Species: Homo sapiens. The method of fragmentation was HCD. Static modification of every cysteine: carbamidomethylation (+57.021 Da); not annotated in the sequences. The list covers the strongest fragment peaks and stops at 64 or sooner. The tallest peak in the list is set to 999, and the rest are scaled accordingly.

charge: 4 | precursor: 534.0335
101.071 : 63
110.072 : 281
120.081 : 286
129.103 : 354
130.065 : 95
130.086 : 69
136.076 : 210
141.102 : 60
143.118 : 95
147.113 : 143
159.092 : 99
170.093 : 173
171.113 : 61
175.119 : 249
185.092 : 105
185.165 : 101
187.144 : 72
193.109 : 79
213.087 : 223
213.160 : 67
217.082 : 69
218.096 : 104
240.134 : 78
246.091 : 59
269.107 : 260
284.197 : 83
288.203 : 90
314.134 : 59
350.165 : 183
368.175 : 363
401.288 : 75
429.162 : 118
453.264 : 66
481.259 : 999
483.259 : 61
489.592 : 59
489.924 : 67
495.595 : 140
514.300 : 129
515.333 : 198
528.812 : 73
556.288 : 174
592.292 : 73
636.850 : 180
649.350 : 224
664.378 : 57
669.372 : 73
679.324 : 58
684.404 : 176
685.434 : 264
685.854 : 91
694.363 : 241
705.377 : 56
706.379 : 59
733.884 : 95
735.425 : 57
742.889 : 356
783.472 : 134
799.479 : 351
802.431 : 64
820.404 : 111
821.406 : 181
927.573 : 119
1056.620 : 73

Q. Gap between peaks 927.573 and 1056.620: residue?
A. The gap amounts to 129.047; the matching residue is glutamate (E) at residue mass 129.043.

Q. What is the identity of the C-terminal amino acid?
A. R, arginine.

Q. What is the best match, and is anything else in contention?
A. HMVLPAPDTDEKNGLNLLR
Confidence: 0.99
Next best: none found

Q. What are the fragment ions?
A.
imm H	110.072
int GL-CO	143.118
int GL	171.113
y1	175.119
int PD-CO	185.092
int VL-CO	185.165
int PD	213.087
int VL	213.160
int DT	217.082
b2	269.107
y2	288.203
int PDT	314.134
b3-H2O	350.165
b3	368.175
y3	401.288
int PDTD	429.162
a4	453.264
b4	481.259
y13^3+	495.595
y4	515.333
y9^2+	528.812
y11^2+	636.850
b6	649.350
y6	685.434
y12-NH3^2+	685.854
y12^2+	694.363
y13-H2O^2+	733.884
y13^2+	742.889
y7	799.479
y8	927.573
y9	1056.620